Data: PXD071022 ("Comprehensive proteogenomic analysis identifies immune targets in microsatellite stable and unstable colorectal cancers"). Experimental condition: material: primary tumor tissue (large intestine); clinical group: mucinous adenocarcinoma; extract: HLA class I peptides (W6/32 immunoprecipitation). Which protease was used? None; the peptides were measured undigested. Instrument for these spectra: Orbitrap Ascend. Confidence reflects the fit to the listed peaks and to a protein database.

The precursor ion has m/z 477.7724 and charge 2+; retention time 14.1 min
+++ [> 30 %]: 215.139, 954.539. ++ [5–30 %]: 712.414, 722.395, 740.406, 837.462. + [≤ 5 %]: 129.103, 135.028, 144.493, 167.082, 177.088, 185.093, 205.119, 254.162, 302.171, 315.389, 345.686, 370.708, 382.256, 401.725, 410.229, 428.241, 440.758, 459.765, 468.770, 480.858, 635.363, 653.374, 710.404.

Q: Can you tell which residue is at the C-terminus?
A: Valine (V)

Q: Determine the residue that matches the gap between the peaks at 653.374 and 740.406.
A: The separation is 87.032, consistent with serine (S) at residue mass 87.032.

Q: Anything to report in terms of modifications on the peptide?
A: No, nothing to report.

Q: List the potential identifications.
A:
#1 RPKPSSSPV - 99%

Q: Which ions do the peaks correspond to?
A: 215.139: y2, 302.171: y3, 254.162: b2, 382.256: b3, 653.374: b6, 740.406: b7, 370.708: b7^2, 837.462: b8, 635.363: b6-H2O, 722.395: b7-H2O, 410.229: b8-H2O^2, 712.414: a7, 468.770: prec-H2O^2, 954.539: prec, 167.082: int. PS-H2O, 185.093: int. PS

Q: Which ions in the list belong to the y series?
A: y2 and y3.

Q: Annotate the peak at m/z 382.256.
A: The annotation at m/z 382.256 is b3, which stands for the first 3 residues (RPK), charge 1+.

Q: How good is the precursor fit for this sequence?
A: Using the theoretical m/z of 477.7720, one obtains an error of +0.9 ppm.

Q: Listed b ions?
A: b2, b3, b6, b7 and b8.